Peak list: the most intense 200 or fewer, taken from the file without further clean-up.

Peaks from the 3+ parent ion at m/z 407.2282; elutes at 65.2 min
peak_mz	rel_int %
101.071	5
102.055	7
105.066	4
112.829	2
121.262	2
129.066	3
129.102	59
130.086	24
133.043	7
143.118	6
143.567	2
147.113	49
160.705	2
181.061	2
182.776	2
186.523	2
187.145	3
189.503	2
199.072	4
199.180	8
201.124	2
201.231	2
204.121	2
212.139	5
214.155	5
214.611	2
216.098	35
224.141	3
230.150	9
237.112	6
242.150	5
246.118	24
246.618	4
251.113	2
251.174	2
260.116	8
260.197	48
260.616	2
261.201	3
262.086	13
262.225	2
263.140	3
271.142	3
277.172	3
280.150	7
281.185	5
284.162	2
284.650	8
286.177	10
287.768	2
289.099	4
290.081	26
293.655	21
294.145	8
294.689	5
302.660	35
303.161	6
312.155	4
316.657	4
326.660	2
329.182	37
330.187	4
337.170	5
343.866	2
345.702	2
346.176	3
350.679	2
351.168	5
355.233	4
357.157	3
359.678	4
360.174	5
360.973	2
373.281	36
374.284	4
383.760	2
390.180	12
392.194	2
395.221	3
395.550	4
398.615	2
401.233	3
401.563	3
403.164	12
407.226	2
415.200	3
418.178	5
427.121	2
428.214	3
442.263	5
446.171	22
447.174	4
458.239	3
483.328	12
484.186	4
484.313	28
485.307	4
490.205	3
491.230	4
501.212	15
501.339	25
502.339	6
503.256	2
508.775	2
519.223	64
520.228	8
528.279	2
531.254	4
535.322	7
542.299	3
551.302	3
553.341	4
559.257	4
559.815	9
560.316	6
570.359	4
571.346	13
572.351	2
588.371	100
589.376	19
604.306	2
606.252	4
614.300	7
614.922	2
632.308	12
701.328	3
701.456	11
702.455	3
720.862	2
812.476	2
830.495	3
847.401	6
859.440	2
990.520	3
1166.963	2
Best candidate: TKC(cam)ELSQLLK, 0.99
Mods: carbamidomethylation on C3
Precursor mass error: -1.2 ppm
Matched intensity: 72%
Protein: Alpha-lactalbumin (LALBA, P00709)
Residues: 23-32
Protein's organism: Homo sapiens
Stretches of unproven order: none
Interpreted peaks: immonium Q = 101.071 | immonium E = 102.055 | y1-H2O = 129.102 | y1-NH3 = 130.086 | immonium C(cam) = 133.043 | y1 = 147.113 | y3 2+ = 187.145 | int LS = 201.124 | b2-H2O = 212.139 | int QL-CO = 214.155 | int SQ = 216.098 | b2 = 230.150 | int QL = 242.150 | b4-H2O 2+ = 251.113 | y4 2+ = 251.174 | b4 2+ = 260.116 | y2 = 260.197 | b4 2+ isotope = 260.616 | y2 isotope = 261.201 | int C(cam)E-CO = 262.086 | y5-NH3 2+ = 286.177 | int C(cam)E = 290.081 | y5 2+ = 294.689 | b5 2+ = 316.657 | int LSQ = 329.182 | int LSQ isotope = 330.187 | b6-H2O 2+ = 351.168 | int QLL = 355.233 | b6 2+ = 360.174 | y3 = 373.281 | y3 isotope = 374.284 | b3 = 390.180 | int C(cam)EL = 403.164 | precursor 3+ = 407.226 | b7-H2O 2+ = 415.200 | int KC(cam)E = 418.178 | int LSQL = 442.263 | y4-H2O = 483.328 | y4-NH3 = 484.313 | a4 = 491.230 | b4-H2O = 501.212 | y4 = 501.339 | y4 isotope = 502.339 | b4 = 519.223 | b4 isotope = 520.228 | b9-H2O 2+ = 528.279 | y9-NH3 2+ = 551.302 | y9 2+ = 559.815 | y9 2+ isotope = 560.316 | y5-H2O = 570.359 | y5-NH3 = 571.346 | y5-NH3 isotope = 572.351 | y5 = 588.371 | y5 isotope = 589.376 | b5-H2O = 614.300 | b5 = 632.308 | b6-H2O = 701.328 | y6 = 701.456 | y6 isotope = 702.455 | y7 = 830.495 | b7 = 847.401 | y8 = 990.520

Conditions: Source organism: Homo sapiens. Fragmentation mode: HCD.